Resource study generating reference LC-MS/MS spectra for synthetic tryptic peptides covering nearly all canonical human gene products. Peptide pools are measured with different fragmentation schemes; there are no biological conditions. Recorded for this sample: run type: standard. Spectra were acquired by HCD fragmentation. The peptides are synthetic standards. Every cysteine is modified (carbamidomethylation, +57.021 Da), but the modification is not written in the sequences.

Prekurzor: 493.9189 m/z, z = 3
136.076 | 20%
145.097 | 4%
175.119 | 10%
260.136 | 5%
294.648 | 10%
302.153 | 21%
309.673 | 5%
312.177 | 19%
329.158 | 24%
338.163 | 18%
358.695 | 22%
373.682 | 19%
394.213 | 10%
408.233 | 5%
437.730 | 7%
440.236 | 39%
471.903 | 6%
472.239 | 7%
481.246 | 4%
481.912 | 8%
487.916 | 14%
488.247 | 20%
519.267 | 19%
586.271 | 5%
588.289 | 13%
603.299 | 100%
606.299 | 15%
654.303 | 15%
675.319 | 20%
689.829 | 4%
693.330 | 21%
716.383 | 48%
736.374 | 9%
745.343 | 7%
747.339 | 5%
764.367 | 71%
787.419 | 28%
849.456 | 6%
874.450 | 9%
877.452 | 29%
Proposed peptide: RFSQSSALYQHR (99%)
PTMs: none; Elemental formula: C64H98N22O19; Monoisotopic mass: 1478.7379 Da; Precursor error: -2.0 ppm; Explained intensity: 89%; Cleavages seen: 8 of 11; Observed mass: 1478.735 Da; Residues whose order the peaks leave open: R1-Q4
Fragment annotation: y4 603.299 | b7 764.367 | y5 716.383 | y3 440.236 | b8 877.452 | y6 787.419 | y5^2 358.695 | b6 693.330 | y4^2 302.153 | imm Y 136.076 | b6-H2O 675.319 | precursor-NH3^3 488.247 | y2 312.177 | b4 519.267 | b7-H2O^2 373.682 | b6-H2O^2 338.163 | b5 606.299 | precursor-H2O^3 487.916 | b5-H2O 588.289 | y1 175.119 | b5-H2O^2 294.648 | y6^2 394.213 | a7 736.374 | y7 874.450 | y7^2 437.730 | y8-H2O^2 472.239 | a8 849.456 | y4-NH3 586.271 | b4^2 260.136 | b7-NH3 747.339 | y8^2 481.246